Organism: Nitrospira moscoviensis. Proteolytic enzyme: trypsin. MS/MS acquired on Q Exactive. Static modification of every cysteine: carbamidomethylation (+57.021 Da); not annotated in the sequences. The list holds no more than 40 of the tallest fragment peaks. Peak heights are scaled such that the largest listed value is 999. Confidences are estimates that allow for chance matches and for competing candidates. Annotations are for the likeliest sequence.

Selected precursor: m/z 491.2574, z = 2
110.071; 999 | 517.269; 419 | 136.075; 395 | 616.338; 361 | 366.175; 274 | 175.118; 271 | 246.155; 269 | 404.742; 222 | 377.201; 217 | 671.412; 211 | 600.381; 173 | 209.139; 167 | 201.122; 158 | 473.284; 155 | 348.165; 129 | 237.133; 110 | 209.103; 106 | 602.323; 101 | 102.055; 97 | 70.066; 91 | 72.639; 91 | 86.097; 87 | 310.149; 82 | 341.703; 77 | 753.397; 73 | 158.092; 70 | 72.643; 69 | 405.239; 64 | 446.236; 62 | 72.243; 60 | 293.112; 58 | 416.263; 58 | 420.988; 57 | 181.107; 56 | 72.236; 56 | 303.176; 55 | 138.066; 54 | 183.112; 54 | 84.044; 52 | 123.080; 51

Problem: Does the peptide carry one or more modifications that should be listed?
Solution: No, nothing to report.

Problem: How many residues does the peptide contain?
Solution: It has 9 residues.

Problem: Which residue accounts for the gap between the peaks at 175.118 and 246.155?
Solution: With a residue mass of 71.037, alanine (A) matches the gap of 71.037.

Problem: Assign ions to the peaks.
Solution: 175.118 = y1 +R, 246.155 = y2 +A, 446.236 = y4 +AE, 517.269 = y5 +A, 616.338 = y6 +V, 753.397 = y7 +H, 377.201 = y7(2+), 366.175 = b3 +DLH, 158.092 = y1-NH3, 348.165 = b3-H2O, 201.122 = a2, 209.139 = HV-CO internal, 237.133 = HV internal, 84.044 = imm. E-H2O, 86.097 = imm. L/I, 102.055 = imm. E, 110.071 = imm. H

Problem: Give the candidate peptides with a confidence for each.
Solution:
1. DLHVAAEAR	almost certain

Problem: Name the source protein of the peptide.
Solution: AsmA domain-containing protein (NITMOv2_0201, A0A0K2G6P0), residues 281 to 289.

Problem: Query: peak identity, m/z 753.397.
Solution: m/z 753.397 = y7; the last 7 residues (HVAAEAR), charge 1+.

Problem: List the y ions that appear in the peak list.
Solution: y1, y2, y4, y5, y6 and y7.